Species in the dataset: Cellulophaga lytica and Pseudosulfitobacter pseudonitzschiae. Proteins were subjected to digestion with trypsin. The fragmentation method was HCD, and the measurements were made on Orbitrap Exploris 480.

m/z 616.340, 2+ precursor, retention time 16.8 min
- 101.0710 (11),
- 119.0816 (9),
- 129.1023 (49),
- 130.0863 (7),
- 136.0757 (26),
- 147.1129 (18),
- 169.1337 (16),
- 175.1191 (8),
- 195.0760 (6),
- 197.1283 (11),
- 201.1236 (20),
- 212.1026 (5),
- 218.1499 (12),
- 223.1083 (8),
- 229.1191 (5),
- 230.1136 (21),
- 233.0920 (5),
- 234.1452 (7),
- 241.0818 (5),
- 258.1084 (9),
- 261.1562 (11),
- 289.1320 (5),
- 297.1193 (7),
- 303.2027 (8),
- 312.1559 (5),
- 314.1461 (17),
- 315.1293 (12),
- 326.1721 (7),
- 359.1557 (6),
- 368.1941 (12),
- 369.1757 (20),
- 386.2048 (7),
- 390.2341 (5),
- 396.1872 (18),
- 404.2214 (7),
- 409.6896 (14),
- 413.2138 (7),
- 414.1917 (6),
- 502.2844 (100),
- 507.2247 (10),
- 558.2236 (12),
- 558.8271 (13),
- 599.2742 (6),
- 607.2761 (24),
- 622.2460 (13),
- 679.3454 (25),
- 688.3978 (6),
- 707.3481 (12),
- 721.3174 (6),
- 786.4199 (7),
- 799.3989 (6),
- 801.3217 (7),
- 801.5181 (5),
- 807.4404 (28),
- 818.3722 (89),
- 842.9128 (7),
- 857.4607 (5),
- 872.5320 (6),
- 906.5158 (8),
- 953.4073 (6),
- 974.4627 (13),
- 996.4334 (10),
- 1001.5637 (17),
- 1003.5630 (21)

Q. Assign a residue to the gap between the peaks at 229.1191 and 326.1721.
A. The step is 97.0530; proline (P) has residue mass 97.0528 and matches it.

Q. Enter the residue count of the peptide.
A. It has 12 residues.

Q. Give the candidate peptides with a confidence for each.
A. DLPVKGSSMVAK [99%]

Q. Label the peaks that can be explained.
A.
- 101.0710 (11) ?,
- 119.0816 (9) ?,
- 129.1023 (49) y1-H2O,
- 130.0863 (7) y1-NH3,
- 136.0757 (26) ?,
- 147.1129 (18) y1,
- 169.1337 (16) ?,
- 175.1191 (8) ?,
- 195.0760 (6) ?,
- 197.1283 (11) ?,
- 201.1236 (20) a2,
- 212.1026 (5) ?,
- 218.1499 (12) y2,
- 223.1083 (8) ?,
- 229.1191 (5) b2,
- 230.1136 (21) ?,
- 233.0920 (5) ?,
- 234.1452 (7) ?,
- 241.0818 (5) ?,
- 258.1084 (9) ?,
- 261.1562 (11) ?,
- 289.1320 (5) ?,
- 297.1193 (7) ?,
- 303.2027 (8) ?,
- 312.1559 (5) ?,
- 314.1461 (17) ?,
- 315.1293 (12) ?,
- 326.1721 (7) b3,
- 359.1557 (6) ?,
- 368.1941 (12) ?,
- 369.1757 (20) ?,
- 386.2048 (7) ?,
- 390.2341 (5) ?,
- 396.1872 (18) ?,
- 404.2214 (7) y8++,
- 409.6896 (14) ?,
- 413.2138 (7) ?,
- 414.1917 (6) ?,
- 502.2844 (100) y10++,
- 507.2247 (10) ?,
- 558.2236 (12) ?,
- 558.8271 (13) y11++,
- 599.2742 (6) ?,
- 607.2761 (24) ?,
- 622.2460 (13) ?,
- 679.3454 (25) y7,
- 688.3978 (6) ?,
- 707.3481 (12) ?,
- 721.3174 (6) ?,
- 786.4199 (7) ?,
- 799.3989 (6) ?,
- 801.3217 (7) ?,
- 801.5181 (5) ?,
- 807.4404 (28) y8,
- 818.3722 (89) ?,
- 842.9128 (7) ?,
- 857.4607 (5) ?,
- 872.5320 (6) ?,
- 906.5158 (8) y9,
- 953.4073 (6) ?,
- 974.4627 (13) ?,
- 996.4334 (10) ?,
- 1001.5637 (17) ?,
- 1003.5630 (21) y10
Probably mixed in: QEGVPVDMDNK (2+), giving b2 = 258.1084, y2 = 261.1562, b3 = 315.1293, y4 = 507.2247, y6 = 721.3174, y7 = 818.3722, y9 = 974.4627